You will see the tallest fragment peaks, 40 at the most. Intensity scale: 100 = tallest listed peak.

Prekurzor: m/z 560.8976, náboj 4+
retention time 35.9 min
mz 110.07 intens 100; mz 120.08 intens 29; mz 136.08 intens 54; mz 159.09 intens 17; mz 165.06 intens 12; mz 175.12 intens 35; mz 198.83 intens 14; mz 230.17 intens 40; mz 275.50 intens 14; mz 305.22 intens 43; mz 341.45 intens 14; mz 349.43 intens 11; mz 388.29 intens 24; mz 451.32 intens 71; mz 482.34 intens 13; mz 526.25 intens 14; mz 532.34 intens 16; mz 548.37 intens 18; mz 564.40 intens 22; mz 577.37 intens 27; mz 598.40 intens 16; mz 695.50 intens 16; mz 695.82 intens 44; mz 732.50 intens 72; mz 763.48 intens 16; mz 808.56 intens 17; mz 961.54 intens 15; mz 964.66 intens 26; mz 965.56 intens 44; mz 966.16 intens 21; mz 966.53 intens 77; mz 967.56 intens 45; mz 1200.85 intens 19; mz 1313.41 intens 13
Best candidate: (tmtpro)-K(tmtpro)LILK(tmtpro)PAIK(tmtpro)
ID confidence: confident
Modifications: a TMTpro tag on the N-terminus, a TMTpro tag on K1, a TMTpro tag on K5 and a TMTpro tag on K9 | Bond coverage: 4 of 8 | Source protein: Microtubule-associated protein 2 (Map2, P20357) | Location: 1489-1497 | Neutral mass: 2239.561 Da | Order not shown by the fragments: K1-I3, L4-K5, P6-A7
Assigned peaks: 451.32 = y1, 564.40 = y2, 732.50 = y4, 482.34 = b3++, 305.22 = intact tag

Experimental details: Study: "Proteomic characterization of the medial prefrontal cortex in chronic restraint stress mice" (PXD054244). The sample was obtained from Mus musculus. Recorded for this sample: material: medial prefrontal cortex. Enzymatic digestion was performed using trypsin. MS used: Orbitrap Fusion Lumos.